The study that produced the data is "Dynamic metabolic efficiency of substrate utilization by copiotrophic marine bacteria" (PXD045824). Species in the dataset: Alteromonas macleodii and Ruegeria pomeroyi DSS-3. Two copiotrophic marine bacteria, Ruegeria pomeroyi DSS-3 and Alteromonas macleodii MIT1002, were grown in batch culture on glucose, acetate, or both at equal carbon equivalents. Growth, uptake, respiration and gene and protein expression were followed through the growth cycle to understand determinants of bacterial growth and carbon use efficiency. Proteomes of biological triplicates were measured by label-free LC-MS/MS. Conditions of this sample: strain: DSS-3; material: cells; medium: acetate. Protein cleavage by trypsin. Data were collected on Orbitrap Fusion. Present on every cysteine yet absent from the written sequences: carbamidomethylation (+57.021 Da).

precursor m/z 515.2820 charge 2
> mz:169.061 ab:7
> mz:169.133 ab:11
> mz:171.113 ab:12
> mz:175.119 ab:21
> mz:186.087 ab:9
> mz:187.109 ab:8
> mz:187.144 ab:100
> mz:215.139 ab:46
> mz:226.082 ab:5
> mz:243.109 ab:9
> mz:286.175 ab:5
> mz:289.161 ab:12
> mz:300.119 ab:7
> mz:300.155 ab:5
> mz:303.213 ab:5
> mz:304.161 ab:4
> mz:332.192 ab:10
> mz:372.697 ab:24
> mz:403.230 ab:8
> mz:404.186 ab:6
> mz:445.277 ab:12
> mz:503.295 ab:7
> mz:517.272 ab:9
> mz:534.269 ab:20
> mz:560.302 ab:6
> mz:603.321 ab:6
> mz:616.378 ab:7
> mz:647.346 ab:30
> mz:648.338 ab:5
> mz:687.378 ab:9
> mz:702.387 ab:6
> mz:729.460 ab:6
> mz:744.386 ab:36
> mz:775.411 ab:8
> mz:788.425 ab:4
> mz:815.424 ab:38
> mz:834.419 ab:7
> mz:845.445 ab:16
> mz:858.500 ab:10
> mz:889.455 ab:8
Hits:
1. TIAPSDLGGAK: 0.99
Matched intensity: 54% | Bond coverage: 5 of 10 | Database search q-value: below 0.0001 | Species: Ruegeria pomeroyi
Peak labels:
> mz:169.061 ab:7 [?]
> mz:169.133 ab:11 [?]
> mz:171.113 ab:12 [int(LG)]
> mz:175.119 ab:21 [?]
> mz:186.087 ab:9 [int(GGA)]
> mz:187.109 ab:8 [?]
> mz:187.144 ab:100 [a2]
> mz:215.139 ab:46 [b2]
> mz:226.082 ab:5 [?]
> mz:243.109 ab:9 [?]
> mz:286.175 ab:5 [b3]
> mz:289.161 ab:12 [?]
> mz:300.119 ab:7 [int(PSD)]
> mz:300.155 ab:5 [?]
> mz:303.213 ab:5 [?]
> mz:304.161 ab:4 [?]
> mz:332.192 ab:10 [y4]
> mz:372.697 ab:24 [y8++]
> mz:403.230 ab:8 [?]
> mz:404.186 ab:6 [?]
> mz:445.277 ab:12 [y5]
> mz:503.295 ab:7 [?]
> mz:517.272 ab:9 [?]
> mz:534.269 ab:20 [?]
> mz:560.302 ab:6 [y6]
> mz:603.321 ab:6 [?]
> mz:616.378 ab:7 [?]
> mz:647.346 ab:30 [?]
> mz:648.338 ab:5 [?]
> mz:687.378 ab:9 [?]
> mz:702.387 ab:6 [?]
> mz:729.460 ab:6 [?]
> mz:744.386 ab:36 [y8]
> mz:775.411 ab:8 [?]
> mz:788.425 ab:4 [?]
> mz:815.424 ab:38 [y9]
> mz:834.419 ab:7 [?]
> mz:845.445 ab:16 [?]
> mz:858.500 ab:10 [?]
> mz:889.455 ab:8 [?]